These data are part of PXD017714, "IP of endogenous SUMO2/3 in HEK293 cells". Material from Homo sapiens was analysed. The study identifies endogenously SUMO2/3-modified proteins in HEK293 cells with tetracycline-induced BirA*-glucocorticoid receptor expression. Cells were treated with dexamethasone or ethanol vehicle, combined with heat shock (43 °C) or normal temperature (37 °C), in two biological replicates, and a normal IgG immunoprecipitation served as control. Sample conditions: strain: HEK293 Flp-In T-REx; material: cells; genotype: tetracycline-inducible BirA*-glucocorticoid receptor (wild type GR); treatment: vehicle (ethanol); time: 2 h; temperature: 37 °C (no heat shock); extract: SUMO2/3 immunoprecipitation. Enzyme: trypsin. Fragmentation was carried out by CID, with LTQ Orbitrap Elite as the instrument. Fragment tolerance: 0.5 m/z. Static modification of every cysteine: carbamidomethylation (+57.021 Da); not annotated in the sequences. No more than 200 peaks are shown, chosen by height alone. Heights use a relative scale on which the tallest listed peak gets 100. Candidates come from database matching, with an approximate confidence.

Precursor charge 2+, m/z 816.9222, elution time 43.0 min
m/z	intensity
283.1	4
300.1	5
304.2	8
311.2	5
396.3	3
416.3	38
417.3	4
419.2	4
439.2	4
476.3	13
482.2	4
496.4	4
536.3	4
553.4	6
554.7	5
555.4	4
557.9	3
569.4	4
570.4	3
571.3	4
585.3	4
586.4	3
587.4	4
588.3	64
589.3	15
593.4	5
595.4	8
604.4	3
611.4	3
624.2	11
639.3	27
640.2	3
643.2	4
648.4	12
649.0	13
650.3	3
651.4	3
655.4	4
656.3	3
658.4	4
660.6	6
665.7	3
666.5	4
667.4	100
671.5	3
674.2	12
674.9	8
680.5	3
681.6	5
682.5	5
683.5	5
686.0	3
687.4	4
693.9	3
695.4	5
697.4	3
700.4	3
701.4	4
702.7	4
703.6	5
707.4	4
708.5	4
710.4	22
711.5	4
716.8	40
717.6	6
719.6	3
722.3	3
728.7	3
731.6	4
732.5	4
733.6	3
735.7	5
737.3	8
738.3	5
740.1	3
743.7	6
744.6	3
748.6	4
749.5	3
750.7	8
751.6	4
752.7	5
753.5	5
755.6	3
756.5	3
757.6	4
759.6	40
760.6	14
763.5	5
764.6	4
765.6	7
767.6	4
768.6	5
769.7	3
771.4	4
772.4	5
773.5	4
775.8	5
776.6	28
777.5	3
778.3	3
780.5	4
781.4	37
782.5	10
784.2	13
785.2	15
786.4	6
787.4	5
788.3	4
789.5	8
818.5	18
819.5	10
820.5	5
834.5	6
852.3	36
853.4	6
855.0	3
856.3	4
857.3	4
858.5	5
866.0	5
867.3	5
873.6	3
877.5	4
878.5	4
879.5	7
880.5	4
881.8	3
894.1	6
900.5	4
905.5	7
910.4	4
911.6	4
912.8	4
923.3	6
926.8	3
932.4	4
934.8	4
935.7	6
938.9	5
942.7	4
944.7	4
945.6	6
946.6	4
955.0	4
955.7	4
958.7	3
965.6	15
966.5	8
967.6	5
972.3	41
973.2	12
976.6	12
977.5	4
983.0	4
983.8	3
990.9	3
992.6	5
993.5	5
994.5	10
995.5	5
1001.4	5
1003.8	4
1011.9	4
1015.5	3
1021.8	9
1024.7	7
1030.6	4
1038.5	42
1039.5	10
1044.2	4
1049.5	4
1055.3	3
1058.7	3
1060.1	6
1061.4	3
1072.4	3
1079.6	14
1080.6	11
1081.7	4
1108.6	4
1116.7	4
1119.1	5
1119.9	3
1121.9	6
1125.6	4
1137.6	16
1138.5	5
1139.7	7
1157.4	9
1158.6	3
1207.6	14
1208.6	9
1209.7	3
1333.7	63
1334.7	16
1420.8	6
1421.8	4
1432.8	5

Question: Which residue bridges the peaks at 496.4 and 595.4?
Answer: With a residue mass of 99.1, valine (V) matches the gap of 99.0.

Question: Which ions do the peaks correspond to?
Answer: 304.2: y2; 419.2: y3; 476.3: y4; 639.3: y5; 710.4: y6; 781.4: y7; 852.3: y8; 1038.5: y9; 1137.6: y10; 1333.7: y12; 667.4: y12(2+); 1432.8: y13; 716.8: y13(2+); 300.1: b3; 496.4: b5; 595.4: b6; 994.5: b10; 905.5: b9-H2O; 976.6: b10-H2O; 640.2: y5 13C; 711.5: y6 13C; 782.5: y7 13C; 853.4: y8 13C; 977.5: b10-H2O 13C; 995.5: b10 13C; 1039.5: y9 13C; 1138.5: y10 13C; 1334.7: y12 13C

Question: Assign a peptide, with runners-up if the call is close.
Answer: TVVPVVWAAAYGDER
Estimated confidence: very strong

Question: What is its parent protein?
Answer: Isoform 3 of Zinc finger protein 711 (ZNF711, Q9Y462-3), residues 341 to 355.

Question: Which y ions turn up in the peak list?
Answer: y2, y3, y4, y5, y6, y7, y8, y9, y10, y12 and y13.

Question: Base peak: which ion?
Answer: m/z 667.4 is y12(2+): the last 12 residues (PVVWAAAYGDER), charge 2+.